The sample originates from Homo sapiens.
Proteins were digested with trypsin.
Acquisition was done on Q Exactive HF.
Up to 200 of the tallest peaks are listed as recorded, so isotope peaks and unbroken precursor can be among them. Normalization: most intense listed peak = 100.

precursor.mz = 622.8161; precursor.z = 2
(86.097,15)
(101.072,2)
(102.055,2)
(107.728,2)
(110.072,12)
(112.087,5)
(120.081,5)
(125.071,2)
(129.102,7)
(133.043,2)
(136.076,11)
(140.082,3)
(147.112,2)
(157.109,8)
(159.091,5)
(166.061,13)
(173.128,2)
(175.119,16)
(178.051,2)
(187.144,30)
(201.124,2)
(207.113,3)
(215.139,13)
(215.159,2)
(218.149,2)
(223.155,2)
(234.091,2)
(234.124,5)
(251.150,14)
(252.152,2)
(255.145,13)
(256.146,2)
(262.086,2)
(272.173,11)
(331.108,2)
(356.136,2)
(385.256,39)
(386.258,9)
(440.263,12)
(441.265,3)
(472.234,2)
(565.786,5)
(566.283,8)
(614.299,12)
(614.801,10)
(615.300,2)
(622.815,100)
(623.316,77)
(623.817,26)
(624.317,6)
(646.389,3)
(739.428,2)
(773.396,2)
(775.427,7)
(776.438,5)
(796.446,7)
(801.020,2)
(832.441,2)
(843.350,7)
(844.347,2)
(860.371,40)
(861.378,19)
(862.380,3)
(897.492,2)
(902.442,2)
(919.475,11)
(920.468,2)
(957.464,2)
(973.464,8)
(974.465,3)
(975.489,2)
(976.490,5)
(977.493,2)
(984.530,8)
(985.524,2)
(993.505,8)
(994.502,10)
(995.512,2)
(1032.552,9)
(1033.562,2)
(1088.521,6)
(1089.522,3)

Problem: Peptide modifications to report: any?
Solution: Yes, it carries carbamidomethylation on C5.

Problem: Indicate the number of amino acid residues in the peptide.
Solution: Length: 9 residues.

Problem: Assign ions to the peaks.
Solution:
175.12	y1 +R
272.17	y2 +P
385.26	y3 +I
773.40	y6 +LC[Carbamidomethyl]D
902.44	y7 +E
1088.52	y8 +W
472.23	b3 +RWE
860.37	b6 +LC[Carbamidomethyl]D
973.46	b7 +I
157.11	y1-H2O
255.15	y2-NH3
843.35	b6-NH3
614.30	precursor-NH3²⁺
622.82	precursor²⁺
86.10	imm(L/I)
102.06	imm(E)
112.09	imm(R-NH3)
133.04	imm(C(cam))
159.09	imm(W)
256.15	y2-NH3+i
386.26	y3+i
614.80	precursor-NH3²⁺+i
615.30	precursor-NH3²⁺+2i
623.32	precursor²⁺+i
623.82	precursor²⁺+2i
624.32	precursor²⁺+3i
844.35	b6-NH3+i
861.38	b6+i
862.38	b6+2i
974.47	b7+i
1089.52	y8+i

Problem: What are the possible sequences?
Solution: RWELC[Carbamidomethyl]DIPR - high